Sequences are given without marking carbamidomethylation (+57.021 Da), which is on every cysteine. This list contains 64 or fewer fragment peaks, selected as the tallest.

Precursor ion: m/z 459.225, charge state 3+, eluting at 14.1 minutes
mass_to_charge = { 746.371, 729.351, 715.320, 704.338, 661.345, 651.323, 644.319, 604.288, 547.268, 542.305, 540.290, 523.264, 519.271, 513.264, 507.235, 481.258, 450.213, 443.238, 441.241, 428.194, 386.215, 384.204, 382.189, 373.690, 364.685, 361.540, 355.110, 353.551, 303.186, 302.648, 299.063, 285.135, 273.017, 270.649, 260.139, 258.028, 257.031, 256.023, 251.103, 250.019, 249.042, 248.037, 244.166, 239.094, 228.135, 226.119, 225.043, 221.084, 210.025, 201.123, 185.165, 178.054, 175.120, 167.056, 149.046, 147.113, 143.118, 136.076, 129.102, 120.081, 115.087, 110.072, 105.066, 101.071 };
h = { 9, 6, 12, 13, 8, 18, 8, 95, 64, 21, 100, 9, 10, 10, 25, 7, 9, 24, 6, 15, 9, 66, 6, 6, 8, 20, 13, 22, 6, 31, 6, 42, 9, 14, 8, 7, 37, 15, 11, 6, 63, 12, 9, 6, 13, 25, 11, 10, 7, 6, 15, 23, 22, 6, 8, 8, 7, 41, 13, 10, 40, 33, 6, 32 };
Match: FHVYPQPGM(ox)QR
ID confidence: 99%
Mods: oxidation on M9; Formula: C62H90N18O16S; Bonds covered: 8 of 10; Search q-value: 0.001; Protein: BAG family molecular chaperone regulator 3 (BAG3, O95817); Residues: 111-121; Observed mass: 1374.653 Da; Order taken from the database: F1-H2, M9-Q10
Peak annotations: y1 = 175.120, y3 = 450.213, y4 = 507.235, y5 = 604.288, y5(2+) = 302.648, b2 = 285.135, b3 = 384.204, b4 = 547.268, b5 = 644.319, y3-CH4SO = 386.215, y4-CH4SO = 443.238, y5-CH4SO = 540.290, y5-CH4SO(2+) = 270.649, y6-NH3 = 715.320, a4 = 519.271, imm(Q) = 101.071, imm(H) = 110.072, imm(F) = 120.081, imm(Y) = 136.076

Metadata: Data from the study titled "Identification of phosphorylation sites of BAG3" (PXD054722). The sample comes from Homo sapiens. The sample: strain: HEK293; material: cells; genotype: BAG3-FLAG + CaMKIIδ(D-S)-Myc overexpression; extract: anti-FLAG immunoprecipitate, BAG3 gel band, trypsin digest. The proteins had been digested by trypsin. Instrument used: Q Exactive. Fragmentation used: HCD.